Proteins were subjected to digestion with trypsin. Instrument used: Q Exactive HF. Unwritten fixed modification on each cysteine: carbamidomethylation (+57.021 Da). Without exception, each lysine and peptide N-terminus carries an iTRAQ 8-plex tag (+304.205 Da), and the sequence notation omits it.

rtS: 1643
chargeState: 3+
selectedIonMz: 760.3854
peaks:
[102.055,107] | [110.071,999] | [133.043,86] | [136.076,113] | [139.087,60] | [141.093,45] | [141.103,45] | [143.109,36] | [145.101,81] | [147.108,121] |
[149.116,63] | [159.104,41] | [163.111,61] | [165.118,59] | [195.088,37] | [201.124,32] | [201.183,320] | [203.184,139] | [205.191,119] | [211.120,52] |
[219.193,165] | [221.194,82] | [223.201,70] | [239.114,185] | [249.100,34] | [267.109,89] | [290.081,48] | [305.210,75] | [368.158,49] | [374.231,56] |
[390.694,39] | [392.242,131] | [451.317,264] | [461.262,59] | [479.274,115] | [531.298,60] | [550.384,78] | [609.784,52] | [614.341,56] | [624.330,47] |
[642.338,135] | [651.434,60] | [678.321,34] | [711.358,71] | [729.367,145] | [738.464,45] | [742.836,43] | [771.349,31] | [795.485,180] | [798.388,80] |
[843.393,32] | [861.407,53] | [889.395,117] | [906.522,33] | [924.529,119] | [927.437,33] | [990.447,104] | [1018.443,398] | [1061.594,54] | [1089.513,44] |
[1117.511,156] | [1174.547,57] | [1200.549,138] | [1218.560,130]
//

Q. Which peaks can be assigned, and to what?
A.
- y1 +K, 451.317
- y2 +V, 550.384
- y3 +T, 651.434
- y4 +S, 738.464
- y5 +G, 795.485
- y6 +E, 924.529
- y7 +H, 1061.594
- y7 2+, 531.298
- b1 +S, 392.242
- b2 +S, 479.274
- b3 +Y, 642.338
- b4 +S, 729.367
- b5 +C, 889.395
- b6 +E, 1018.443
- b7 +V, 1117.511
- b8 +T, 1218.560
- b9 2+ +H, 678.321
- b10 2+ +E, 742.836
- b11 2+ +G, 771.349
- y6-H2O, 906.522
- b2-H2O, 461.262
- b3-H2O, 624.330
- b4-H2O, 711.358
- b8-H2O, 1200.549
- a3, 614.341
- a5, 861.407
- a6, 990.447
- a7, 1089.513
- int VT, 201.124
- int TH-CO, 211.120
- int TH, 239.114
- int HE-H2O, 249.100
- int HE, 267.109
- int CE, 290.081
- int THE, 368.158
- imm(E), 102.055
- imm(H), 110.071
- imm(C(cam)), 133.043
- imm(Y), 136.076
- cleaved tag, 305.210

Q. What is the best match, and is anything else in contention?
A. SSYSCEVTHEGSTVK [0.99]

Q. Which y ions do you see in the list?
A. y1, y2, y3, y4, y5, y6 and y7.

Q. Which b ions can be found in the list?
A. b1, b2, b3, b4, b5, b6, b7, b8, b9, b10 and b11.

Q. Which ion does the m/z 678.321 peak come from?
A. m/z 678.321 represents b9 2+, namely the first 9 residues (SSYSCEVTH), charge 2+.

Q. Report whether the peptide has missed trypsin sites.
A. No missed sites.